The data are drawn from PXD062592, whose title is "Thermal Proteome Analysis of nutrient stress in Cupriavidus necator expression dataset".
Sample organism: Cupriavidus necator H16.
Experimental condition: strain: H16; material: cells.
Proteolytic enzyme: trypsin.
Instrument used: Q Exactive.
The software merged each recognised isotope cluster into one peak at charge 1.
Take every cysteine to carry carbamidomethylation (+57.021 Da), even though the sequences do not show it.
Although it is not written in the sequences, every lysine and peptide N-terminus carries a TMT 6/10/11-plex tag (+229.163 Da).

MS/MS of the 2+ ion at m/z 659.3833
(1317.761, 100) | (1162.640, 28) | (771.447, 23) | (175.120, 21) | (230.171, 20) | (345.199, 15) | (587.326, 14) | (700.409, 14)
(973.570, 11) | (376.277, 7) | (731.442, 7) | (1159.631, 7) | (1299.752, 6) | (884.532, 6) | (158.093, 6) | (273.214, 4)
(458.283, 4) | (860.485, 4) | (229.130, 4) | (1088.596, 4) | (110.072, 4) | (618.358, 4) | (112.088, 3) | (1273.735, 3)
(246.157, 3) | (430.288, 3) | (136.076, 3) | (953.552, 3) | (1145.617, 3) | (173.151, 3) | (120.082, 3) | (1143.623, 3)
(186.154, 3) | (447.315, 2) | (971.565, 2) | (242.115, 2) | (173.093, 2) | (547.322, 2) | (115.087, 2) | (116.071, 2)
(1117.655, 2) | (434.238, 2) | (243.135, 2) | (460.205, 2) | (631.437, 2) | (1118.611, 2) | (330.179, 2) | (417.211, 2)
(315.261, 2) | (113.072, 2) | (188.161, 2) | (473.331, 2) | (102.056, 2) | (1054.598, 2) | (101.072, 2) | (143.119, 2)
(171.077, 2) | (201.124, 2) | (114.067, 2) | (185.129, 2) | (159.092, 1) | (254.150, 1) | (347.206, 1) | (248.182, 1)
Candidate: DLELALSTAR
Posterior probability: 0.99
Alternatives: n/a
PTMs: only the fixed ones
Elemental formula: C54[13C]4H101N14[15N]O19
Explained intensity: 70%
From protein: 2-hydroxy-3-oxopropionate reductase (H16_B0941, Q0K2P2)
Observed mass: 1316.752 Da
Peak annotations:
ion	m/z
prec	1317.761
b5	771.447
y1	175.120
tag ion	230.171
b1	345.199
b3	587.326
b4	700.409
y9	973.570
y7	731.442
b6	884.532
y1-NH3	158.093
b2	458.283
y8	860.485
y2-NH3	229.130
y6	618.358
imm. R-NH3	112.088
y2	246.157
a2	430.288
b7-H2O	953.552
b7	971.565
y5	547.322
y4	434.238
y3-NH3	330.179
y4-NH3	417.211
imm. E	102.056
b8-H2O	1054.598
y3	347.206